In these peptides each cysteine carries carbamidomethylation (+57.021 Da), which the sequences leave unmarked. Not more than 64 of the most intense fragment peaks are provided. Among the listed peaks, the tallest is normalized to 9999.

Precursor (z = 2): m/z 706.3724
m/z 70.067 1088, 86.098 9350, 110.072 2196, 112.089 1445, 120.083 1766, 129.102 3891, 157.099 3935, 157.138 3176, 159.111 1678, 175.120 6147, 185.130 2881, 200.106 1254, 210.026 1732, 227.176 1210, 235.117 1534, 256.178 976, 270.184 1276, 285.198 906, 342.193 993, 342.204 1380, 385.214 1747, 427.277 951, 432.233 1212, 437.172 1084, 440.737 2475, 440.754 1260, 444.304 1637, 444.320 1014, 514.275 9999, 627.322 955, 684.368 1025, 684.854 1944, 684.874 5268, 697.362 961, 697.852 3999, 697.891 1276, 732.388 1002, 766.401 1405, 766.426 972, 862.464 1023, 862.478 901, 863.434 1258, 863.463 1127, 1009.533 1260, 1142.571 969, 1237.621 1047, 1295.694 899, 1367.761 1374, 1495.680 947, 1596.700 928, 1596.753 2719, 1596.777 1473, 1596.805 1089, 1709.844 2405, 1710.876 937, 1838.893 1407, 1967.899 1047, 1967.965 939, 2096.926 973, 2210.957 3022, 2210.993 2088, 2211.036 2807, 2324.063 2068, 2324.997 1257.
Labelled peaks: y1 +R (175.120) | y3 +LR (444.304) | y7^2 (440.737) | y8^2 +F (514.275) | y9 +D (1142.571) | b1 +[Carbamyl]-I (157.099) | b2 +L (270.184) | b3 +D (385.214) | b6 +FPH (766.401) | b10 (1237.621) | y3-NH3 (427.277) | y7-H2O (862.464) | y7-NH3 (863.434) | y7-NH3^2 (432.233) | y8-H2O (1009.533) | a1 (129.102) | prec-H2O^2 (697.362) | prec-NH3^2 (697.852) | P immonium (70.067) | L/I immonium (86.098) | H immonium (110.072) | F immonium (120.083) | y7-H2O isotope (863.463)
Call: [Carbamyl]-ILDFPHSDLRR (prob. 0.90)
PTMs: carbamylation on the N-terminus | Calculated monoisotopic mass: 1410.7368 Da | Share of listed intensity explained: 49% | Residues the ladder does not order: P5-H6, S7-D8, L9-R10

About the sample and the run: The analysed material came from Streptomyces globisporus. Mycelium sonicated in ammonium bicarbonate, TCA/acetone precipitation, DTT reduction, iodoacetamide alkylation, trypsin/LysC digestion; microflow C18 LC (90 min gradient) on a TripleTOF 5600, positive ESI, data-dependent acquisition. The sample: material: mycelium; setting: rhizosphere isolate of wild medicinal plants; medium: ISP-4 broth; time: 3 days growth; extract: intracellular proteins, tryptic digest. Digested with trypsin. The data come from TripleTOF 5600.